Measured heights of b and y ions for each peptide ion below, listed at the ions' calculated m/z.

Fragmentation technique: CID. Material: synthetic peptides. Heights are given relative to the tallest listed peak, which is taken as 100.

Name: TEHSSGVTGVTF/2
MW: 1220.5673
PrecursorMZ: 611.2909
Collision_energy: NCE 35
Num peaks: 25
231.098 1 b2
267.134 55 y2
300.125 1 b6 2+
366.202 1 y3
368.156 1 b3
400.183 1 b8 2+
423.224 3 y4
428.693 4 b9 2+
455.188 4 b4
478.228 20 b10 2+
496.246 1 y10 2+
524.271 17 y5
528.751 62 b11 2+
542.221 1 b5
599.242 3 b6
623.340 1 y6
680.361 3 y7
698.310 24 b7
767.393 1 y8
799.358 12 b8
854.425 1 y9
856.380 7 b9
955.448 100 b10
991.484 1 y10
1056.496 8 b11

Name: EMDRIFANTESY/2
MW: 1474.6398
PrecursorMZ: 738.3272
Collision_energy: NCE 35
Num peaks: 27
261.090 1 b2
269.113 59 y2
376.117 2 b3
398.156 13 y3
432.208 8 b7 2+
489.229 1 b8 2+
499.203 34 y4
532.218 7 b4
539.753 21 b9 2+
550.772 1 y9 2+
604.274 31 b10 2+
608.286 1 y10 2+
613.246 38 y5
645.302 49 b5
647.790 100 b11 2+
673.806 1 y11 2+
684.284 64 y6
792.371 99 b6
831.352 36 y7
863.408 72 b7
944.436 3 y8
977.451 81 b8
1078.499 36 b9
1100.537 4 y9
1207.541 93 b10
1215.564 5 y10
1294.573 8 b11

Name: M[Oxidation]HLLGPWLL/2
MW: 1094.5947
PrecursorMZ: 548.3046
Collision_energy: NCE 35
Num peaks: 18
245.186 4 y2
256.138 1 b4 2+
285.102 1 b2
333.176 1 b6 2+
398.186 2 b3
426.215 7 b7 2+
431.265 1 y3
482.757 100 b8 2+
511.270 8 b4
528.318 2 y4
568.291 3 b5
585.340 6 y5
665.344 1 b6
698.424 1 y6
811.508 1 y7
851.423 16 b7
948.567 1 y8
964.507 5 b8

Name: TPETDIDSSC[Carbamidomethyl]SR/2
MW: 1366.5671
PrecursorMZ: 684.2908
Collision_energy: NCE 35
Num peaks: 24
199.108 6 b2
262.151 4 y2
328.150 17 b3
422.182 8 y3
429.198 9 b4
470.195 1 y8 2+
509.214 19 y4
520.719 2 y9 2+
544.225 29 b5
585.241 6 y10 2+
596.246 62 y5
633.767 92 y11 2+
657.309 20 b6
711.273 100 y6
772.336 30 b7
824.357 48 y7
859.368 4 b8
939.384 54 y8
946.400 2 b9
1040.431 62 y9
1106.431 1 b10
1169.474 27 y10
1193.463 1 b11
1266.527 2 y11